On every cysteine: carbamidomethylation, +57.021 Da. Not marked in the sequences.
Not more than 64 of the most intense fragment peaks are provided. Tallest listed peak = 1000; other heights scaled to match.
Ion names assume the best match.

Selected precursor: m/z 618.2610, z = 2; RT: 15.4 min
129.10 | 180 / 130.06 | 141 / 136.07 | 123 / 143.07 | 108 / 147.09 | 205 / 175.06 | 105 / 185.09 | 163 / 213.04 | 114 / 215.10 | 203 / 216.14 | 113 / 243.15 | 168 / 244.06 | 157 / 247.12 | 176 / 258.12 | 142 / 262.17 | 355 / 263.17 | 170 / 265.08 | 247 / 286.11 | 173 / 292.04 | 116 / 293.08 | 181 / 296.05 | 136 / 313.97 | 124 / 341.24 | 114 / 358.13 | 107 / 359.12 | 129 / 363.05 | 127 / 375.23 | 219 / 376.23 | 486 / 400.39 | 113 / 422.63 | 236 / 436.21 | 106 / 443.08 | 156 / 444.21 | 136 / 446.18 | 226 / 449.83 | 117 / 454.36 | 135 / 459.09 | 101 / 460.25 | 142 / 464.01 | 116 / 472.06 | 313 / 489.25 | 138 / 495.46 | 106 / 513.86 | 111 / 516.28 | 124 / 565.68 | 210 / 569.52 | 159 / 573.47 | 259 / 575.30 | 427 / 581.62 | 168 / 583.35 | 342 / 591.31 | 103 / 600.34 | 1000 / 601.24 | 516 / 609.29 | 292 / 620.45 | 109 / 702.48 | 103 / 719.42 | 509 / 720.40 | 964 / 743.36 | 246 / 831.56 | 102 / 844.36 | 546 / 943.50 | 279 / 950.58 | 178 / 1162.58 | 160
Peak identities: y1 185.09, y3 446.18, y4 583.35, y5 743.36, y6 844.36, y7 943.50, y7^2+ 472.06, b2 293.08, a2 265.08, precursor-18^2+ 609.29, Imm-Y 136.07
Ranking: {"EYVTCHTCR[Label:13C(6)15N(4)]": "secure"}
Chemical formula: C43[13C]6H76N12[15N]4O17S2
Precursor mass error: -1.9 ppm
Share of listed intensity explained: 21%
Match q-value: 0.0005
From protein: Eukaryotic translation initiation factor 2 subunit 2 (EIF2S2, P20042)
Organism: Homo sapiens
Precursor neutral mass: 1234.507 Da
Residues the ladder does not order: E1-Y2, T7-C8

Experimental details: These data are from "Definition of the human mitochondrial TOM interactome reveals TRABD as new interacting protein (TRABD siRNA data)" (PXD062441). The sample derives from Homo sapiens. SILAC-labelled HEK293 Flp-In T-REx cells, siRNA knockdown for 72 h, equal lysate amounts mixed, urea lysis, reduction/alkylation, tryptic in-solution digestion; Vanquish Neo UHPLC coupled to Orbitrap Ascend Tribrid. Sample details: strain: HEK293 Flp-In T-REx; material: whole cell lysate; medium: SILAC DMEM high glucose with 10% dialyzed FBS; time: 72 h after siRNA transfection; silac mix: TRABD siRNA versus non-targeting siRNA. Proteolytic enzyme: trypsin. Mass spectrometer Orbitrap Ascend, fragmentation HCD. Fragment m/z values are accurate only to about 0.5.